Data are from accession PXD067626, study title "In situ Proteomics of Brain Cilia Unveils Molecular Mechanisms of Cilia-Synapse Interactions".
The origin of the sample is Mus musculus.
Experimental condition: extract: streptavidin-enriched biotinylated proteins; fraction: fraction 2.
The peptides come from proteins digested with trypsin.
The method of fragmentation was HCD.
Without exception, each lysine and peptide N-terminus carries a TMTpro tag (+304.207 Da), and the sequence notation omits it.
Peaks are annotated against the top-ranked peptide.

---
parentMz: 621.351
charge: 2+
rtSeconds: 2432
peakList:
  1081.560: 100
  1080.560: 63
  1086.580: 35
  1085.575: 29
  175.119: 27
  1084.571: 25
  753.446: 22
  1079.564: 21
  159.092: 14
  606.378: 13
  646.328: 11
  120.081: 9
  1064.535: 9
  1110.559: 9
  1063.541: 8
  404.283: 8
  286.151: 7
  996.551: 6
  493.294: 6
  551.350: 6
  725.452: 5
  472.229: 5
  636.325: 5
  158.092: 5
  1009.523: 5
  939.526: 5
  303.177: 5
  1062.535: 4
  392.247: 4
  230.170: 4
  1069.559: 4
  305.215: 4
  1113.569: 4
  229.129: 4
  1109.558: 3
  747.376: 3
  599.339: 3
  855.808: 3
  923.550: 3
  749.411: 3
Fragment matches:
* 175.119 = y1
* 753.446 = b4
* 159.092 = W immonium
* 606.378 = b3
* 120.081 = F immonium
* 286.151 = y3-17
* 996.551 = b6
* 493.294 = b2
* 725.452 = a4
* 472.229 = y4-17
* 636.325 = y5
* 158.092 = y1-17
* 939.526 = b5
* 303.177 = y3
* 392.247 = b1
* 305.215 = tag ion
* 229.129 = y2-17
* 749.411 = y6
Proposed peptides: {"STLFWGAR": "99%"}
Elemental formula: C52[13C]7H89N13[15N]2O14
Calculated mass: 1240.6889 Da
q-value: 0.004
Precursor neutral mass: 1240.687 Da
Stretches of unproven order: none